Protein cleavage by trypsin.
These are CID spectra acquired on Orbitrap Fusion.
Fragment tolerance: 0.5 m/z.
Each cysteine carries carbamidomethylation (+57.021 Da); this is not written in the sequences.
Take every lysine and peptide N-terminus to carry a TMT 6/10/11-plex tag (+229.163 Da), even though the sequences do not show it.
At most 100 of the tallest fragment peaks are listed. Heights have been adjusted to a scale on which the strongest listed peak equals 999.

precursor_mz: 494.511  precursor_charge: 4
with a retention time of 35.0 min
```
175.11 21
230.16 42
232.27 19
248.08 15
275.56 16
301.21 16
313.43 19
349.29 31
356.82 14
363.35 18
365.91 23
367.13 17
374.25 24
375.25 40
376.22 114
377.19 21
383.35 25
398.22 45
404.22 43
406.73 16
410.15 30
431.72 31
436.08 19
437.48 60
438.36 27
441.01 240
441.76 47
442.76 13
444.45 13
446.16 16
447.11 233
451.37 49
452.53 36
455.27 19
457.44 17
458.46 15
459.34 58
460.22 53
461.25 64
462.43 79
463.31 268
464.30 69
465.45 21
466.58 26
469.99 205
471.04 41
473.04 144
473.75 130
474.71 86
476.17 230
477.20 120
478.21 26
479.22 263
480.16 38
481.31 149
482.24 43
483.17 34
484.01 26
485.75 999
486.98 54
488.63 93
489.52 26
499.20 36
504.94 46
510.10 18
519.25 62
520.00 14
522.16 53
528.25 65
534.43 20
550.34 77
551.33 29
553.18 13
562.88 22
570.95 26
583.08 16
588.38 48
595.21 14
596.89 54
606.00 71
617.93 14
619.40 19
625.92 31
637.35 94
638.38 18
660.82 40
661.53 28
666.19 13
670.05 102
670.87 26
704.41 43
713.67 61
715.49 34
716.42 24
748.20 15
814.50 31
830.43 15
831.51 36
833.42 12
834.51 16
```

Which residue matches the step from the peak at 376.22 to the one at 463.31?
The two peaks differ by 87.09; this matches serine (S), residue mass 87.03.

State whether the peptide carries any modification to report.
No, nothing to report.

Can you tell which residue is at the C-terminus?
Lysine, i.e. K.

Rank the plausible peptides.
ASLSHSSHSSQSSSK
P(correct): 99%

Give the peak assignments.
463.31 (y2+) | 447.11 (b11+++) | 476.17 (b12+++) | 469.99 (y7++ or b12-H2O+++) | 376.22 (y1+) | 670.05 (b11++) | 637.35 (y4+) | 550.34 (y3+) | 464.30 (y2+ M+1) | 588.38 (b4+) | 551.33 (y3+ M+1) | 377.19 (y1+ M+1) | 638.38 (y4+ M+1)

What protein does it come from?
Calcium-activated potassium channel subunit alpha-1 (KCNMA1, Q12791), residues 1187 to 1201.

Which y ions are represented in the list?
y1, y2, y3 and y4.